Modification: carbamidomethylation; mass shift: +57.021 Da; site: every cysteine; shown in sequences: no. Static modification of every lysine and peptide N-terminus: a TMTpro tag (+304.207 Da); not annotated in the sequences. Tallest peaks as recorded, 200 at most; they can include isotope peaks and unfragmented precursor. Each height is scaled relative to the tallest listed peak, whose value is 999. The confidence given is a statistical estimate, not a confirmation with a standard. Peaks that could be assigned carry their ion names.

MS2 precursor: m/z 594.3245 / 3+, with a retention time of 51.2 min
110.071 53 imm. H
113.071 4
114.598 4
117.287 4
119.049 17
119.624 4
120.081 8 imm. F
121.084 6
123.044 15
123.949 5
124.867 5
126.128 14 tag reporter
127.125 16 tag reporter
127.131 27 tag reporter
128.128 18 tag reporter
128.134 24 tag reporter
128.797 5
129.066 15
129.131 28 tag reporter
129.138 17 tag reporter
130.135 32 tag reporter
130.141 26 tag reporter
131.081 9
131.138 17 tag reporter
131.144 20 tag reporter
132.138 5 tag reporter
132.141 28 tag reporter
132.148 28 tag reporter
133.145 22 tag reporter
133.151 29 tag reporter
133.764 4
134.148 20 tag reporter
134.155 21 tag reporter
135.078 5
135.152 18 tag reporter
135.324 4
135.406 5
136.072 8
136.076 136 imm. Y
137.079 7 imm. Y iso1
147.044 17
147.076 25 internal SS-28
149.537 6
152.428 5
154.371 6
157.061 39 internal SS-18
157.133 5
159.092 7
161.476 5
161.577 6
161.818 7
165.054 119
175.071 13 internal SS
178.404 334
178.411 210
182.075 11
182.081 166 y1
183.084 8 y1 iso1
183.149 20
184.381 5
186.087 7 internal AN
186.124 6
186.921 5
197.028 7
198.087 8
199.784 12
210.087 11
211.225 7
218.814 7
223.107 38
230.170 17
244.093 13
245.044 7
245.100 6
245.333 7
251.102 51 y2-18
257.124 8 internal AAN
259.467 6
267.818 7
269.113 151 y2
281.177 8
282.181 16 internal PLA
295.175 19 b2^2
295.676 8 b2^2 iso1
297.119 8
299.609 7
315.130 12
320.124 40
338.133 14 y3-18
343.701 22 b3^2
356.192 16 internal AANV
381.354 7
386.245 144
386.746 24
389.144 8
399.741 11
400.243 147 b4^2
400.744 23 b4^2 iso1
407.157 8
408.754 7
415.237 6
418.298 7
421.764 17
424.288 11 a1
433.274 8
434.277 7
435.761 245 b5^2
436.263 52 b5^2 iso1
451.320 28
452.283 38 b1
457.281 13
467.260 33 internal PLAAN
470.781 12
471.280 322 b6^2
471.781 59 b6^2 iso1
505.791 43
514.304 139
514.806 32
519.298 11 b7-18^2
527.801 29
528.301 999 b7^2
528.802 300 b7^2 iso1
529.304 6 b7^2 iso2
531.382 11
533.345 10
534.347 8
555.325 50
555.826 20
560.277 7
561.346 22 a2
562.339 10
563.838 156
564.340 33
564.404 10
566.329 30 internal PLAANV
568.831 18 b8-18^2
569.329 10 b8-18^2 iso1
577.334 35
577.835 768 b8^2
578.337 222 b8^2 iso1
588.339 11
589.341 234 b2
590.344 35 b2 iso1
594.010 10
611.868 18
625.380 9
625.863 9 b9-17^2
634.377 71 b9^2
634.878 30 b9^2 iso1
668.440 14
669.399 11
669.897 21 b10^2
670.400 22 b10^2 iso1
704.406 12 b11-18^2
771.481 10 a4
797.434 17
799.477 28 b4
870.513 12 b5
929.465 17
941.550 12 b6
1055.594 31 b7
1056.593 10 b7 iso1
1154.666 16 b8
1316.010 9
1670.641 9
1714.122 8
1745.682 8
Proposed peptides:
  FHPLAANVLASSSY (0.99)
Formula: C76[13C]7H126N18[15N]2O23 | Theoretical neutral mass: 1779.9480 Da | Error: +2.0 ppm | Share of listed intensity explained: 70% | Cleavages seen: 12 of 13 | Source protein: Coronin-7 (CORO7, P57737) | Protein positions: 602-615 | Taxon: Homo sapiens | Observed mass: 1779.952 Da | Specificity: one end was not made by the enzyme | Order taken from the database: none

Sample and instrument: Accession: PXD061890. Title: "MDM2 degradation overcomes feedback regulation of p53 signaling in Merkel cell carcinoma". The biological source of the sample is Homo sapiens. Proteolysis was carried out with trypsin. Mass spectrometer Orbitrap Fusion Lumos, fragmentation HCD.